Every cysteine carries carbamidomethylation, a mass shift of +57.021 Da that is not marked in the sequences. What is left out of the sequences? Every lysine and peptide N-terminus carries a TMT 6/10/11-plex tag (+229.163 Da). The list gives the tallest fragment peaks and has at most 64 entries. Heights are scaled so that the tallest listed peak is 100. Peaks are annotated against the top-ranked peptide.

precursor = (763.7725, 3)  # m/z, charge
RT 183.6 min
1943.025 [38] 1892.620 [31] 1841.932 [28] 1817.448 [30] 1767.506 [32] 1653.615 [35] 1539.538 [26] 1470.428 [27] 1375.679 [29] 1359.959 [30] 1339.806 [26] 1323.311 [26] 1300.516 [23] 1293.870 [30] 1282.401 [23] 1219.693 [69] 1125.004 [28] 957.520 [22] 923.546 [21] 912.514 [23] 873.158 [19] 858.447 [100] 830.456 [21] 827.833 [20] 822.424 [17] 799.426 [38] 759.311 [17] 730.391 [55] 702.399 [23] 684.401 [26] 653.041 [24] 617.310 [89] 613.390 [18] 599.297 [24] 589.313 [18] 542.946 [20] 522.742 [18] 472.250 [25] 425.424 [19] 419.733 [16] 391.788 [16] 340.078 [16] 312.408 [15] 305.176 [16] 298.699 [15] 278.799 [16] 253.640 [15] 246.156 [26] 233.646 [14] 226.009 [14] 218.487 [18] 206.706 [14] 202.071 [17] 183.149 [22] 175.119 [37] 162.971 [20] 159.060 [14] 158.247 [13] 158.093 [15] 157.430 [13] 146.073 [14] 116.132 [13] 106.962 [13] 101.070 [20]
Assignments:
175.119,y1
246.156,y2
472.250,y4
684.401,y6
799.426,y7
912.514,y8
1219.693,y11
617.310,b5
730.391,b6
858.447,b7
957.520,b8
158.093,y1-17
599.297,b5-18
589.313,a5
702.399,a6
830.456,a7
101.070,Imm-Q
Top hit: GGEGSLQVLPPLIDVIPEAR, 0.99
Modified residues: only the fixed ones | Chemical formula: C100[13C]4H174N25[15N]O31 | Calculated mass: 2288.2943 Da | Explained intensity: 39% | Bonds covered: 11 of 19 | Precursor neutral mass: 2288.296 Da

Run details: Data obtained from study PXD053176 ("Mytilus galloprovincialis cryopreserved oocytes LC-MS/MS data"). Organism(s): Mytilus galloprovincialis. Sample details: material: oocytes; multiplexed conditions: seawater control, DMSO 1.5 M, ethylene glycol 1.5 M, each cryoprotectant with flash freezing or monitored slow freezing; fraction: 4. The proteins had been digested by trypsin. MS/MS acquired on LTQ Orbitrap Elite.